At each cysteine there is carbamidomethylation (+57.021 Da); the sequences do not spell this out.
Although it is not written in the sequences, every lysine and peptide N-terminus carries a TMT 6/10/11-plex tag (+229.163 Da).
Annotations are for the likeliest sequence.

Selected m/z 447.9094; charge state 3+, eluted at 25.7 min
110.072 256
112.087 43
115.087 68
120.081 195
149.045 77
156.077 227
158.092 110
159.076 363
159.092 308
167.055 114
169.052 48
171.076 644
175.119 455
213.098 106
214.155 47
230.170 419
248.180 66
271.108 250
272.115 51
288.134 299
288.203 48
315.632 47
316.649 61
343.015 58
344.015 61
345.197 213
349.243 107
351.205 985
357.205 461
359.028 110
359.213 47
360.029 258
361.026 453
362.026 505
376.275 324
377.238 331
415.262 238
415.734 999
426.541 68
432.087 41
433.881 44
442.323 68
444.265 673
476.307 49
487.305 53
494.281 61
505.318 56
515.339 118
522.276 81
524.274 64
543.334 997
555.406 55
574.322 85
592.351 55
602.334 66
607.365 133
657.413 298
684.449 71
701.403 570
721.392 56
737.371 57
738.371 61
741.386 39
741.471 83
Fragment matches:
120.081 → imm F
230.170 → cleaved tag
349.243 → a1
376.275 → y1
377.238 → b1
524.274 → b2
592.351 → y3
721.392 → y4
Top hit: FM[+15.9949]PEESK
Assignment confidence: probable
PTMs: oxidation on M2
Theoretical neutral mass: 1340.7052 Da
Precursor mass error: +0.9 ppm
Bonds covered: 5 of 6
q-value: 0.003
From protein: Pyruvate:ferredoxin oxidoreductase (nifJ, A0ABX6NC80)
Residues: 1144-1150
Species: Oceanidesulfovibrio marinus
Observed mass: 1340.706 Da

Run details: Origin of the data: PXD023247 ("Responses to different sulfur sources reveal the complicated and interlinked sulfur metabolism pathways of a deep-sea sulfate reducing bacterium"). The sample derives from Oceanidesulfovibrio marinus. The sample: run type: fraction series; strain: CS1; material: cells. Digestion enzyme: trypsin. The measurements used Q Exactive Plus as the mass spectrometer and HCD for fragmentation.